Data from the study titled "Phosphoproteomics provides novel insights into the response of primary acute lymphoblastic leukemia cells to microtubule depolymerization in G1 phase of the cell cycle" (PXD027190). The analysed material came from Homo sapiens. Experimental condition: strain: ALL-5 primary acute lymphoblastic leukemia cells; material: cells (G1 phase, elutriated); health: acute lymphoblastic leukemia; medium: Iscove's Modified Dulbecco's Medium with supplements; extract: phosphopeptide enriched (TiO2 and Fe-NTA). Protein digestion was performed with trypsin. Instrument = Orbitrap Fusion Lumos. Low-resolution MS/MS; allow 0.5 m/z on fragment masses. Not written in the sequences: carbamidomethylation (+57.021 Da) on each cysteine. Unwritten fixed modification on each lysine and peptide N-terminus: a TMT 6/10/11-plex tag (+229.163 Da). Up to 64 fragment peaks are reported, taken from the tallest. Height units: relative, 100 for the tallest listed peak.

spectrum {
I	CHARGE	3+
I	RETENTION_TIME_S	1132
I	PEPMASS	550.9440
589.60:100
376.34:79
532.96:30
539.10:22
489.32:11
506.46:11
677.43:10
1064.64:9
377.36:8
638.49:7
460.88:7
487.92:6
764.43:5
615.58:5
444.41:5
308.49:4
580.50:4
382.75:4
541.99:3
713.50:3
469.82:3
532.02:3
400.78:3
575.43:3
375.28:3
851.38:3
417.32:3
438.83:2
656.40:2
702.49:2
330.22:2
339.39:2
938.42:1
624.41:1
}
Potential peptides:
1. TCSVSSSGS[Phospho]IK, 98%
PTMs: phosphorylation on S9
Formula: C59[13C]8H118N15[15N]2O26PS
Mass error: +0.0 ppm
Explained intensity: 84%
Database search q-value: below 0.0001
From protein: Protein phosphatase 1 regulatory subunit 29 (ELFN2, Q5R3F8)
Organism: Homo sapiens
Neutral mass: 1649.810 Da
Residues whose order the peaks leave open: T1-V4
Marked peaks: 308.49 y4-H3PO4²⁺ | 376.34 y1 | 377.36 y1 isotope | 382.75 b5²⁺ | 400.78 y5²⁺ | 417.32 b6-H2O²⁺ | 438.83 y7-H3PO4²⁺ | 444.41 y6²⁺ | 460.88 b7-H2O²⁺ | 469.82 b7²⁺ | 487.92 y7²⁺ | 489.32 y2 | 532.02 y9-H3PO4²⁺ | 532.96 b9-H3PO4²⁺ | 589.60 b10-H3PO4²⁺ | 615.58 y4-H3PO4 | 656.40 y3 | 677.43 b4 | 702.49 y5-H3PO4 | 713.50 y4 | 764.43 b5 | 851.38 b6 | 938.42 b7 | 1064.64 b9-H3PO4